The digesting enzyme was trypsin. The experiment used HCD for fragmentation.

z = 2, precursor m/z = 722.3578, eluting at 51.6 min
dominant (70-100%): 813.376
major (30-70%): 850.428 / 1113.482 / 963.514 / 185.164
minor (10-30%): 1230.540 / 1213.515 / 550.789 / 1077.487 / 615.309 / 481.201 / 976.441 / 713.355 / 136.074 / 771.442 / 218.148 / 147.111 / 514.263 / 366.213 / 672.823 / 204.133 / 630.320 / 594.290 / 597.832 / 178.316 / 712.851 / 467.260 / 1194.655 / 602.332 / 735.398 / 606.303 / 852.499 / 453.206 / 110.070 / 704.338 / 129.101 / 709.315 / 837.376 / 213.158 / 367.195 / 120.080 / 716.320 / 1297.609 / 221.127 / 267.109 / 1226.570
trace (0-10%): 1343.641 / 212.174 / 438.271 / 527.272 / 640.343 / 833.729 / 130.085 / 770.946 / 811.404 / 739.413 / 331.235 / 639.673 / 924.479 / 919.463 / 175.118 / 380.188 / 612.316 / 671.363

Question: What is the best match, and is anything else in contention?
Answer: VDEHIDGAFEIAK
Estimated probability: 0.99

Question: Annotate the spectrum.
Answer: 850.43 [y8] | 1113.48 [b10] | 963.51 [y9] | 550.79 [y10^2] | 615.31 [y11^2] | 481.20 [b4] | 713.36 [precursor-H2O^2] | 218.15 [y2] | 147.11 [y1] | 672.82 [y12^2] | 594.29 [b5] | 735.40 [y7] | 606.30 [y11-H2O^2] | 453.21 [a4] | 110.07 [Imm-H] | 129.10 [y1-H2O] | 709.32 [b6] | 837.38 [b8] | 120.08 [Imm-F] | 1297.61 [b12] | 1226.57 [b11] | 130.09 [y1-NH3] | 331.24 [y3]

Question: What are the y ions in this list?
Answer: y1, y2, y3, y7, y8, y9, y10, y11 and y12.

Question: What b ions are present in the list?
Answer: b4, b5, b6, b8, b10, b11 and b12.